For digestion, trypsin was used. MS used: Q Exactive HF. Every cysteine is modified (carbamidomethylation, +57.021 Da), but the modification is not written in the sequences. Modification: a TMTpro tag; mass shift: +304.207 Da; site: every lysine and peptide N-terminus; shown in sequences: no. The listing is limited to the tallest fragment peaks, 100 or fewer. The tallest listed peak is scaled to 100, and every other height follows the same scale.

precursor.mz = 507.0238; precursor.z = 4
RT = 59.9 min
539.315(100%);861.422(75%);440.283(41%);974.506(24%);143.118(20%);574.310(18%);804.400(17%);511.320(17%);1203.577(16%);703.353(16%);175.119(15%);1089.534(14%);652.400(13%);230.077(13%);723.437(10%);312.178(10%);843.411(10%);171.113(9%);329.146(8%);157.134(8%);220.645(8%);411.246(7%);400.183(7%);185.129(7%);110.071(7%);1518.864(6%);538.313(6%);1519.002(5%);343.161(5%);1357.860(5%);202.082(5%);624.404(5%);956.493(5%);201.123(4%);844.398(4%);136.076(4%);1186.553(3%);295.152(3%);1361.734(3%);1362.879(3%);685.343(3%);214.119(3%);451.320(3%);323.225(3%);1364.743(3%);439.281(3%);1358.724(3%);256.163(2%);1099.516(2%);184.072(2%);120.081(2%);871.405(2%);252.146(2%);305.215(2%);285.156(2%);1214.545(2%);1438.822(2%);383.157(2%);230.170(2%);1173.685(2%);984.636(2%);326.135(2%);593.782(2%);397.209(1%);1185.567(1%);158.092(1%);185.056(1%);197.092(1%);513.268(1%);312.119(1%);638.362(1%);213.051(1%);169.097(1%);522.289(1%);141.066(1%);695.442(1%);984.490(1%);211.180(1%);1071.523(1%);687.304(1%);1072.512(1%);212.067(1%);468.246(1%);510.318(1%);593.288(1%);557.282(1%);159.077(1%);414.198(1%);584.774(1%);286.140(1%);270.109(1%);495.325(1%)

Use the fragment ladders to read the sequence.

The precursor, m/z 507.0238 with charge state 4+, has neutral mass 2024.066 Da.

Reading the y ions from the C-terminus, with water plus a proton (19.018) as the start:
y1 175.119: +156.101 = R
y2 312.178: +137.059 = H
y3 411.246: +99.068 = V
y4 574.310: +163.064 = Y
y5 703.353: +129.043 = E
y6 804.400: +101.047 = T
y7 861.422: +57.022 = G
y8 974.506: +113.084 = L/I
y9 1089.534: +115.028 = D
y10 1203.577: +114.043 = N
From the last y ion to the whole peptide (MH+): 821.50 = an open gap

b ladder as read from the N-terminus, with a proton (1.007) as the base:
b2 539.315: +538.308 = possibly A + Y, or F + S, or H + P, after taking off the terminal +304.21 (order not shown)
b3 652.400: +113.085 = L/I
b4 723.437: +71.037 = A

Given the precursor mass, the b ion at 723.437 and the y ion at 1203.577 break bonds that are 99.07 apart: V

Sequence with mass gaps: {538.308}LAVNDLGTEYVHR. L is written for L/I.

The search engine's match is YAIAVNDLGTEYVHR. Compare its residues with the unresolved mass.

538.308: [TMTpro]-YA, 538.308 by calculation
Its calculated mass is 2024.065 Da, and the precursor gives 2024.066.

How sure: confident
Annotated peaks: imm. H 110.071 | imm. Y 136.076 | internal GT-H2O 141.066 | internal AV-CO 143.118 | internal AI-CO 157.134 | y1-NH3 158.092 | internal GT 159.077 | internal AV 171.113 | y1 175.119 | internal AI 185.129 | internal ND-CO 202.082 | internal VN 214.119 | internal ND 230.077 | internal AIA 256.163 | internal AVN 285.156 | internal DLG 286.140 | y2-NH3 295.152 | tag ion 305.215 | y2 312.178 | internal VND 329.146 | internal NDL 343.161 | internal AVND 400.183 | y3 411.246 | a1 440.283 | a2 511.320 | b2 539.315 | y4-NH3 557.282 | y4 574.310 | y10-H2O^2+ 593.288 | y10-NH3^2+ 593.782 | a3 624.404 | b3 652.400 | y5-H2O 685.343 | a4 695.442 | y5 703.353 | b4 723.437 | y6 804.400 | y7-H2O 843.411 | y7-NH3 844.398 | y7 861.422 | y8-H2O 956.493 | y8 974.506 | y9-H2O 1071.523 | y9-NH3 1072.512 | y9 1089.534 | y10-H2O 1185.567 | y10-NH3 1186.553 | y10 1203.577